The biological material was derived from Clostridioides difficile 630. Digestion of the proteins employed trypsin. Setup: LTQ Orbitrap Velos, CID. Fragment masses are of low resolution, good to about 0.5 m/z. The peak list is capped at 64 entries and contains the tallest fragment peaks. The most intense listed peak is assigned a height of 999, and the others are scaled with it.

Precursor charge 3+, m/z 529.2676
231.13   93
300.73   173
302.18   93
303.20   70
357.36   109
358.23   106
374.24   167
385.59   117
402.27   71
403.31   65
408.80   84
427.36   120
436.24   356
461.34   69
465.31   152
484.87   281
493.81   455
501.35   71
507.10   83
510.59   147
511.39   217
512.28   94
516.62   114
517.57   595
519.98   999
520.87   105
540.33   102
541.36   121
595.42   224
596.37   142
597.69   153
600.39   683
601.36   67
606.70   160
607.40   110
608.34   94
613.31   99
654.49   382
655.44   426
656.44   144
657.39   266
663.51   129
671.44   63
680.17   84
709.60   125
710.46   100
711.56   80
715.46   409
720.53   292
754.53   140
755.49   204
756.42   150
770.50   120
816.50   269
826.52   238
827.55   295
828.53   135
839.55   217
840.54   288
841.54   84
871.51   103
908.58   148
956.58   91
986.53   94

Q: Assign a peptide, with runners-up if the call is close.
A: KMNPGELTDPEINK (prob. 99%)

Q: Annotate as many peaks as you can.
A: y5 (600.39), y5²⁺ (300.73), y6 (715.46), y7 (816.50), y7²⁺ (408.80), y8²⁺ (465.31), b6 (657.39), b7 (770.50), b8 (871.51), b8²⁺ (436.24), b9 (986.53), b9²⁺ (493.81), b12²⁺ (663.51), b12-H2O²⁺ (654.49), b3 or y3 (374.24), b13²⁺ or y13-H2O²⁺ (720.53), y5 iso1 (601.36)

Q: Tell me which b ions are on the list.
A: b6, b7, b8, b9 and b12.

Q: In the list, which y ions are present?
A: y5, y6, y7 and y8.

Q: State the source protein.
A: D-2-hydroxyacid dehydrogenase (NAD(+)) (ldhA, Q5U922), residues 273 to 286 (shared; other genes: 1).

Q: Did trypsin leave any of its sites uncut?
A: Missed cleavages: 1; C-terminal to K1.